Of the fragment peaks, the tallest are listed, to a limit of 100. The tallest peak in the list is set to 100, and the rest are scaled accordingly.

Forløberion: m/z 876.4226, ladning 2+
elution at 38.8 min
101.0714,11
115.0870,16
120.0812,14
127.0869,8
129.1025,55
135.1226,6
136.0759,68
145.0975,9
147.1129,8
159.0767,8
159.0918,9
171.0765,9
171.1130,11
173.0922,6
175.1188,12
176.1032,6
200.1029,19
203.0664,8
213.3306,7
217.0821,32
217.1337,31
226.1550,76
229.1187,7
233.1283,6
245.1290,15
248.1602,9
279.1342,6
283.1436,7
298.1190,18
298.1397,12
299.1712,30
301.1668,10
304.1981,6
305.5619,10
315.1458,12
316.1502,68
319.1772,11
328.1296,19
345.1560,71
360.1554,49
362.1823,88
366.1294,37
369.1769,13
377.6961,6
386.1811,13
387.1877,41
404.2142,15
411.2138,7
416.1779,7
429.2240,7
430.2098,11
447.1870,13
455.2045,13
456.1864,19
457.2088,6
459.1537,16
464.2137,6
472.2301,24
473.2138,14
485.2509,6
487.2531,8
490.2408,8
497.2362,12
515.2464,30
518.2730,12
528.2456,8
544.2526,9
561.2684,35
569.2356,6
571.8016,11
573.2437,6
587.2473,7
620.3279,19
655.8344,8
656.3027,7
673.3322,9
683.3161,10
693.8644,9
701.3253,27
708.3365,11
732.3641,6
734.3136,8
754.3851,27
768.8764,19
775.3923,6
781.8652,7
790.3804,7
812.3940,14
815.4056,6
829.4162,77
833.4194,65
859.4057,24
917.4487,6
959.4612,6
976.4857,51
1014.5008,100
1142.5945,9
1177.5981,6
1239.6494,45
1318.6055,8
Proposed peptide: SDYFPKPYPNPEAAR, 99%
Calculated monoisotopic mass: 1750.8315 Da; Share of listed intensity explained: 21%; Protein match: Cytochrome c1, heme protein, mitochondrial (Cyc1, Q9D0M3); Protein positions: 172-186; Taxon: Mus musculus; Cleavage: one end was not made by the enzyme
Fragment ions: 120.0812 [imm F] | 136.0759 [imm Y] | 175.1188 [y1] | 203.0664 [b2] | 298.1397 [internal PEA] | 366.1294 [b3] | 369.1769 [internal PEAA] | 377.6961 [y7++] | 571.8016 [y10++] | 620.3279 [y11++] | 693.8644 [y12++] | 754.3851 [y7] | 775.3923 [y13++] | 917.4487 [y8] | 1014.5008 [y9] | 1142.5945 [y10] | 1239.6494 [y11]

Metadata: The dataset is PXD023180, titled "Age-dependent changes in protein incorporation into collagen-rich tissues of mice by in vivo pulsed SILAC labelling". Origin (species): Mus musculus. Conditions of this sample: treatment: pulsed SILAC heavy lysine diet. Cleaved with trypsin. Peptides were fragmented with HCD.